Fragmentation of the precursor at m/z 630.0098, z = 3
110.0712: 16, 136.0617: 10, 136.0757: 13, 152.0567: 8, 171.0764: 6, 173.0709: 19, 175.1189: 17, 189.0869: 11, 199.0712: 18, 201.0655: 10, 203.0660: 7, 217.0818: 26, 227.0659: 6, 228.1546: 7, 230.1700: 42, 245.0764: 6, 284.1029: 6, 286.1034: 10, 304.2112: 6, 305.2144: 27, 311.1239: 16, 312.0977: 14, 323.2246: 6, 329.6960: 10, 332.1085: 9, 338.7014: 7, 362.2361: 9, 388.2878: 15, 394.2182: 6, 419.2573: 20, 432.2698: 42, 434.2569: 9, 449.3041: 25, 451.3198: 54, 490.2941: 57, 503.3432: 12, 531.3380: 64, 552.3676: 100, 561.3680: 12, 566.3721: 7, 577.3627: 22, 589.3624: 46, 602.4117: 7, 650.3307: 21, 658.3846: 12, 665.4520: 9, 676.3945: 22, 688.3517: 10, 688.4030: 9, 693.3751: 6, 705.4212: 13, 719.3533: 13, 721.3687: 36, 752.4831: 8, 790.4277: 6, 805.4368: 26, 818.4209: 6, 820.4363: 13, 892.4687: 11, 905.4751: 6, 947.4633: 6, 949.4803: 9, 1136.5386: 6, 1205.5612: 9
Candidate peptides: {"[TMTpro]-GQVSESEDSITK[TMTpro]": "very high"}
Calculated monoisotopic mass: 1887.0082 Da
Mass error: -0.3 ppm
Bonds covered: 11 of 11
Species: Homo sapiens
Peak annotations:
110.0712: 16 <n/a>, 136.0617: 10 <n/a>, 136.0757: 13 <n/a>, 152.0567: 8 <n/a>, 171.0764: 6 <n/a>, 173.0709: 19 <n/a>, 175.1189: 17 <n/a>, 189.0869: 11 <n/a>, 199.0712: 18 <n/a>, 201.0655: 10 <n/a>, 203.0660: 7 <n/a>, 217.0818: 26 <n/a>, 227.0659: 6 <n/a>, 228.1546: 7 <n/a>, 230.1700: 42 <n/a>, 245.0764: 6 <n/a>, 284.1029: 6 <n/a>, 286.1034: 10 <n/a>, 304.2112: 6 <n/a>, 305.2144: 27 <intact tag>, 311.1239: 16 <n/a>, 312.0977: 14 <n/a>, 323.2246: 6 <n/a>, 329.6960: 10 <n/a>, 332.1085: 9 <internal SED>, 338.7014: 7 <n/a>, 362.2361: 9 <b1>, 388.2878: 15 <n/a>, 394.2182: 6 <n/a>, 419.2573: 20 <n/a>, 432.2698: 42 <n/a>, 434.2569: 9 <y5++>, 449.3041: 25 <n/a>, 451.3198: 54 <y1>, 490.2941: 57 <b2>, 503.3432: 12 <n/a>, 531.3380: 64 <n/a>, 552.3676: 100 <y2>, 561.3680: 12 <a3>, 566.3721: 7 <n/a>, 577.3627: 22 <n/a>, 589.3624: 46 <b3>, 602.4117: 7 <n/a>, 650.3307: 21 <y9++>, 658.3846: 12 <b4-H2O>, 665.4520: 9 <y3>, 676.3945: 22 <b4>, 688.3517: 10 <n/a>, 688.4030: 9 <n/a>, 693.3751: 6 <n/a>, 705.4212: 13 <n/a>, 719.3533: 13 <n/a>, 721.3687: 36 <n/a>, 752.4831: 8 <y4>, 790.4277: 6 <n/a>, 805.4368: 26 <b5>, 818.4209: 6 <n/a>, 820.4363: 13 <n/a>, 892.4687: 11 <b6>, 905.4751: 6 <n/a>, 947.4633: 6 <n/a>, 949.4803: 9 <n/a>, 1136.5386: 6 <b8>, 1205.5612: 9 <b9-H2O>

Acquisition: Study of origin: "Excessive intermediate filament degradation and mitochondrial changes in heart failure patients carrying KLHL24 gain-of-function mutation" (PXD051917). Sample origin: Homo sapiens. Protease: trypsin. Spectra from Orbitrap Exploris 480, fragmentation method HCD.